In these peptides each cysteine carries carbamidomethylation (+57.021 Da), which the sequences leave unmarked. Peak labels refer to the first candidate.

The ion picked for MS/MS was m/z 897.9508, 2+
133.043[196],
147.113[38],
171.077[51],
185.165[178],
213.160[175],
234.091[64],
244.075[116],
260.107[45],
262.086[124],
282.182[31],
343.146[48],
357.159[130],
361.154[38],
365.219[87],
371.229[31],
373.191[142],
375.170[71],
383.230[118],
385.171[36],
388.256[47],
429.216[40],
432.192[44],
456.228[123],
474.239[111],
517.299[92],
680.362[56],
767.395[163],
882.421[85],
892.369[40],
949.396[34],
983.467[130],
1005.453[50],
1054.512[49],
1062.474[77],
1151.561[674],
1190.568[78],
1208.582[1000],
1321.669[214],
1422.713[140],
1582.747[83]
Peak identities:
147.113 y1 +K
388.256 y3 +QI
517.299 y4 +E
680.362 y5 +Y
767.395 y6 +S
882.421 y7 +D
983.467 y8 +T
1054.512 y9 +A
1151.561 y10 +P
1208.582 y11 +G
1321.669 y12 +L
1422.713 y13 +T
1582.747 y14 +C
213.160 b2 +IV
373.191 b3 +C
474.239 b4 +T
371.229 y3-NH3
1190.568 y11-H2O
456.228 b4-H2O
185.165 a2
234.091 int CT-CO
244.075 int CT-H2O
260.107 int VC
262.086 int CT
343.146 int VCT-H2O
357.159 int CTL-H2O
361.154 int VCT
375.170 int CTL
385.171 int PATD
432.192 int CTLG
133.043 Imm-C(cam)
Rank 1: IVCTLGPATDSYEQIK 99%
Theoretical neutral mass: 1793.8870 Da; Bond coverage: 13 of 15; Protein: Pyruvate kinase (pyk2, A0ABY3Z8J8); Residues: 6-21; Measured neutral mass: 1793.887 Da; Stretches of unproven order: I1-V2, Q14-I15

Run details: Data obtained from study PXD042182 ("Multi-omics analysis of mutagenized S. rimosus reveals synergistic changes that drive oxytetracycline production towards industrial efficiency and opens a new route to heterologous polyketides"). Origin (species): Streptomyces rimosus subsp. rimosus. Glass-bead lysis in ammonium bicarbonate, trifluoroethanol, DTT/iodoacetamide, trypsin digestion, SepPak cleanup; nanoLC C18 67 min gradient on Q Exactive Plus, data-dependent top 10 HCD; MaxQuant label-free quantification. Conditions of this sample: material: cells. The digestion used trypsin. Charge deconvolution was applied to those fragments whose charge was readable.